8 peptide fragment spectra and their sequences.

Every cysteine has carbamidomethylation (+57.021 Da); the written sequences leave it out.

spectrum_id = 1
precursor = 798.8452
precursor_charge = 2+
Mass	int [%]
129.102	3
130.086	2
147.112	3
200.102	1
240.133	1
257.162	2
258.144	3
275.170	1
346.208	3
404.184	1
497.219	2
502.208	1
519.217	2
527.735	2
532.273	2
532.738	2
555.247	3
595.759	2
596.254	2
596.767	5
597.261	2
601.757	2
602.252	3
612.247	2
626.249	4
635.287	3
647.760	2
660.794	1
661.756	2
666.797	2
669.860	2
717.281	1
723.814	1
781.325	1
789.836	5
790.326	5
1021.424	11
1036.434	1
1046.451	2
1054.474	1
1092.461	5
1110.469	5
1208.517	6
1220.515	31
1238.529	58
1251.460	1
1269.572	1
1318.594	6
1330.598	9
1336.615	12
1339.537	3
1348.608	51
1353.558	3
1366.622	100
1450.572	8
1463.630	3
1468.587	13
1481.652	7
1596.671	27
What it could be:
* DDPSQSANVLGEAQK, carrying a calcium ion in place of two protons (+37.947 Da) at an undetermined site 90%
Interpreted peaks:
147.11,y1
275.17,y2
346.21,y3
1054.47,y10
1269.57,y12
635.29,y12^2
1366.62,y13
1481.65,y14
1251.46,b12
1450.57,b14
129.10,y1-H2O
130.09,y1-NH3
257.16,y2-H2O
258.14,y2-NH3
1348.61,y13-H2O
1463.63,y14-H2O
789.84,precursor-H2O^2
790.33,precursor-NH3^2
1596.67,precursor
200.10,int. AQ

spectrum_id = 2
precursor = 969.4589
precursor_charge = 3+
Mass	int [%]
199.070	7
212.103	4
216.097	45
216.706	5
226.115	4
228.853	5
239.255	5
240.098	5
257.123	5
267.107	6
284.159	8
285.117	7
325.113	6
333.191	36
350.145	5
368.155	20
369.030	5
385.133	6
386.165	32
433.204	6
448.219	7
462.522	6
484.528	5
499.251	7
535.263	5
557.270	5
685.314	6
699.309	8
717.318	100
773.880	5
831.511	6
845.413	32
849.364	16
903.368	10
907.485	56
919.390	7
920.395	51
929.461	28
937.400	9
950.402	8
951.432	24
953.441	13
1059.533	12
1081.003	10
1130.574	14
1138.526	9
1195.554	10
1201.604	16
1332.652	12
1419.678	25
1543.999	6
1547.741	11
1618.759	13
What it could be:
* NTSTINN[Deamidated]GTQQQAQSMAATIKPGDDWK 85%
Interpreted peaks:
333.19,y2
448.22,y3
717.32,y6
845.41,y7
1059.53,y9
1130.57,y10
1201.60,y11
1332.65,y12
1419.68,y13
1547.74,y14
1618.76,y15
1081.00,y20^2
1138.53,y21^2
1195.55,y22^2
216.10,b2
699.31,y6-H2O
557.27,y10-NH3^2
929.46,y17-NH3^2
199.07,b2-NH3
285.12,b3-H2O
386.17,b4-H2O
499.25,b5-H2O
257.12,int. QQ
385.13,int. PGDD

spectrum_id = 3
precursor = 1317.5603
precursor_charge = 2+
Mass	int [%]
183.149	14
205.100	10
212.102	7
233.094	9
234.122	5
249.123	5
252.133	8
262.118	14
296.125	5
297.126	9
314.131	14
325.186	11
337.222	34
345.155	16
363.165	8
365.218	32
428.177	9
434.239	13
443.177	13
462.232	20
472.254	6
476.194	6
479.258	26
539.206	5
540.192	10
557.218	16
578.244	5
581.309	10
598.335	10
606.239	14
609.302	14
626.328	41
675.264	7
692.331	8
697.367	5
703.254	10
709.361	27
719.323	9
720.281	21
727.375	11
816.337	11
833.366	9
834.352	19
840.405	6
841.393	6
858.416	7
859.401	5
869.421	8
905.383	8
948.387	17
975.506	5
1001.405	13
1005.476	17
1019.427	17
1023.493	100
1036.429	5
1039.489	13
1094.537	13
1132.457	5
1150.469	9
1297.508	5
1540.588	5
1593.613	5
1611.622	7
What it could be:
* NPTDEYLDAMM[Oxidation]NEAPGPINFTMF 98%
Interpreted peaks:
297.13,y2
869.42,y7
1023.49,y9
1094.54,y10
212.10,b2
428.18,b4
557.22,b5
720.28,b6
833.37,b7
948.39,b8
1019.43,b9
1150.47,b10
1297.51,b11
1540.59,b13
1611.62,b14
1005.48,y9-H2O
296.13,b3-NH3
539.21,b5-H2O
540.19,b5-NH3
703.25,b6-NH3
816.34,b7-NH3
1132.46,b10-H2O
1593.61,b14-H2O
205.10,int. TM-CO
233.09,int. TM
234.12,int. NF-CO
249.12,int. FT
252.13,int. PGP
262.12,int. NF
314.13,int. PTD
325.19,int. PIN
345.16,int. NFT-H2O
363.17,int. NFT
365.22,int. PGPI
443.18,int. PTDE
472.25,int. PINF
479.26,int. PGPIN
606.24,int. PTDEY
626.33,int. PGPINF
719.32,int. PTDEYL

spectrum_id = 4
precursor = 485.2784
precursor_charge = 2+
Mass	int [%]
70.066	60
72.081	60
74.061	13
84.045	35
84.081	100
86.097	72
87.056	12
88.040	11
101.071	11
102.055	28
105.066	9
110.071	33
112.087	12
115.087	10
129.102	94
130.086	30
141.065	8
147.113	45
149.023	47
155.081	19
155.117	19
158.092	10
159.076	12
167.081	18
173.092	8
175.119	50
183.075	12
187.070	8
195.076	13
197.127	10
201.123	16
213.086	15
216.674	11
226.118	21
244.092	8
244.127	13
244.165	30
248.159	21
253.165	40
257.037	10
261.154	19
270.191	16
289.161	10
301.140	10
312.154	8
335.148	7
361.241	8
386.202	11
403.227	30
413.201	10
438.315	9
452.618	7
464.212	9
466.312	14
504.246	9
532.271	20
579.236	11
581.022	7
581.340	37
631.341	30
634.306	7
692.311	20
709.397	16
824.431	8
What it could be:
* LRPVN[Deamidated]QNK 98%
Interpreted peaks:
147.11,y1
261.15,y2
504.25,y4
270.19,b2
466.31,b4
581.34,b5
709.40,b6
129.10,y1-H2O
130.09,y1-NH3
244.13,y2-NH3
253.17,b2-NH3
438.32,a4
312.15,int. PVN[Deamidated]
70.07,imm. P
72.08,imm. V
84.05,imm. Q-NH3
84.08,imm. K-NH3
86.10,imm. L/I
87.06,imm. N
101.07,imm. Q
112.09,imm. R-NH3

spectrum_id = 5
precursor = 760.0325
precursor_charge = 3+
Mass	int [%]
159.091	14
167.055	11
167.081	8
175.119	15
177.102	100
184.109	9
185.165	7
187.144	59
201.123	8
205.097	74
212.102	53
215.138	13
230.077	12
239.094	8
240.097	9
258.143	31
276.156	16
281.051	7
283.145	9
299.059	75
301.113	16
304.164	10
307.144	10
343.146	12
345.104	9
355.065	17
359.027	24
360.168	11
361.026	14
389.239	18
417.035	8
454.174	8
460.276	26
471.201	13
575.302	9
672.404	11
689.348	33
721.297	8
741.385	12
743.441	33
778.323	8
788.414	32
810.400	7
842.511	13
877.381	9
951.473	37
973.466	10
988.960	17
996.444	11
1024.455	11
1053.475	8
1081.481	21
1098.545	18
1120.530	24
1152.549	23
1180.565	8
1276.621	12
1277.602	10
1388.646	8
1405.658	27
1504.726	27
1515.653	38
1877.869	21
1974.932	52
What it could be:
* GFVPNMQVEGVFYVNDALEK and a sodium ion in place of a proton (+21.982 Da), position not fixed by the fragments 90%
Interpreted peaks:
276.16,y2
389.24,y3
460.28,y4
575.30,y5
689.35,y6
788.41,y7
951.47,y8
1098.55,y9
1405.66,y12
1504.73,y13
1877.87,y16
1974.93,y17
205.10,b2
304.16,b3
1024.46,b9
1081.48,b10
258.14,y2-H2O
1388.65,y12-NH3
177.10,a2
1053.48,a10
184.11,int. PN-CO
212.10,int. PN
230.08,int. ND
301.11,int. NDA
343.15,int. PNM
471.20,int. PNMQ
721.30,int. PNMQVE[Cation:Na]

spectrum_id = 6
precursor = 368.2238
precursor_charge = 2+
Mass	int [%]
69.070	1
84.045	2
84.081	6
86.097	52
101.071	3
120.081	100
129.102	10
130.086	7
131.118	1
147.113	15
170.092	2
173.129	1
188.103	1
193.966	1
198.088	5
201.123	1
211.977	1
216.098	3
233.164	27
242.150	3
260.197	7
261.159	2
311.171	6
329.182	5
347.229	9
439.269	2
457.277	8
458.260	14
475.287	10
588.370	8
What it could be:
* FLGASLK 95%
Interpreted peaks:
147.11,y1
260.20,y2
347.23,y3
475.29,y5
588.37,y6
261.16,b2
129.10,y1-H2O
130.09,y1-NH3
201.12,y4-NH3^2
457.28,y5-H2O
458.26,y5-NH3
233.16,a2
198.09,int. GAS-H2O
216.10,int. GAS
242.15,int. LGA
329.18,int. LGAS
84.08,imm. K-NH3
86.10,imm. L/I
120.08,imm. F

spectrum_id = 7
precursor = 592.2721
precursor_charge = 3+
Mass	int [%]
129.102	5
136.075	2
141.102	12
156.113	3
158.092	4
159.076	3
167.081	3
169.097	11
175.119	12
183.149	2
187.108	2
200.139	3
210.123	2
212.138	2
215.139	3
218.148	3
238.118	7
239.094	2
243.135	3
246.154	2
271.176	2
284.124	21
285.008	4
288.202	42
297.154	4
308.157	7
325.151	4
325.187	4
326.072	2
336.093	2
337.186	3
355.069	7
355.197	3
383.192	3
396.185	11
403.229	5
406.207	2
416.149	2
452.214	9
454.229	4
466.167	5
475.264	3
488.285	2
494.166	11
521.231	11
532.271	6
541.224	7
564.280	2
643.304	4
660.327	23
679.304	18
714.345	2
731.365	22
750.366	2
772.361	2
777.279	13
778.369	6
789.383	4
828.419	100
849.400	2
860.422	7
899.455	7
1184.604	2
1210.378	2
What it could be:
* SAS[Phospho]PAPADVAPAQEDLR 90%
* S[Phospho]ASPAPADVAPAQEDLR 5%
The fragments leave the site open.
Interpreted peaks (best match):
175.12,y1
288.20,y2
403.23,y3
532.27,y4
660.33,y5
731.37,y6
828.42,y7
899.46,y8
159.08,b2
326.07,b3
494.17,b5
777.28,b8
158.09,y1-NH3
271.18,y2-NH3
643.30,y5-NH3
714.35,y6-NH3
325.15,b4-H3PO4
396.19,b5-H3PO4
564.28,b7-H3PO4
679.30,b8-H3PO4
778.37,b9-H3PO4
849.40,b10-H3PO4
466.17,a5
141.10,int. PA-CO
169.10,int. PA
284.12,int. PAD
297.15,int. PAQ
336.09,int. AS[Phospho]P
337.19,int. PAPA
383.19,int. PADV
452.21,int. PAPAD
454.23,int. PADVA
541.22,int. PAQED

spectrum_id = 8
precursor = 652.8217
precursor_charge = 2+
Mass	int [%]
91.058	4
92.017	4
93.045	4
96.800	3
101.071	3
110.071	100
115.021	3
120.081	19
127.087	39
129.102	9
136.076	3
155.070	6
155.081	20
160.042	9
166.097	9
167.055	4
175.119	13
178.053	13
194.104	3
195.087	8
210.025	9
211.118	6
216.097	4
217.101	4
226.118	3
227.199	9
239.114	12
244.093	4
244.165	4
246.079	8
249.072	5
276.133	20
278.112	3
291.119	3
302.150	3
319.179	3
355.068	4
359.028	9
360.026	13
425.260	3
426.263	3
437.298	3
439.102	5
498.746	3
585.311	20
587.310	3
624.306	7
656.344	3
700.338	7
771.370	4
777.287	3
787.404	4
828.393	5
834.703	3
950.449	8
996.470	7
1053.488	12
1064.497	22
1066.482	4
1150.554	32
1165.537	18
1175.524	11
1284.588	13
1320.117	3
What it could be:
* GPPGPAGAN[Deamidated]GAPGQR 99%
Interpreted peaks:
175.12,y1
585.31,y6
700.34,y7
771.37,y8
828.39,y9
996.47,y11
498.75,y11^2
1053.49,y12
1150.55,y13
624.31,y14^2
155.08,b2
127.09,a2
226.12,int. GPA
244.09,int. GAN[Deamidated]
101.07,imm. Q

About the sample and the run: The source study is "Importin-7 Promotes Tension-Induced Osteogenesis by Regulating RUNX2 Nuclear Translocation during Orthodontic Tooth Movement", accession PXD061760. Taxon: Rattus norvegicus. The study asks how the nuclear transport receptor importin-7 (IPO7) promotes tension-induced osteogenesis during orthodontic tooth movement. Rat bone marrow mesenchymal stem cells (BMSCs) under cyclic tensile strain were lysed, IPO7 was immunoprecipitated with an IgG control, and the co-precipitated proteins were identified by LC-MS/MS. BMSCs after 24 h cyclic tensile strain lysed in IP buffer; immunoprecipitation with anti-IPO7 or IgG on Protein A/G magnetic beads; LC-MS/MS on Q Exactive with HCD fragmentation. Proteolysis was carried out with trypsin. Instrument: Q Exactive. The peak lists were processed by MaxQuant, which moves fragments of known charge to their 1+ m/z.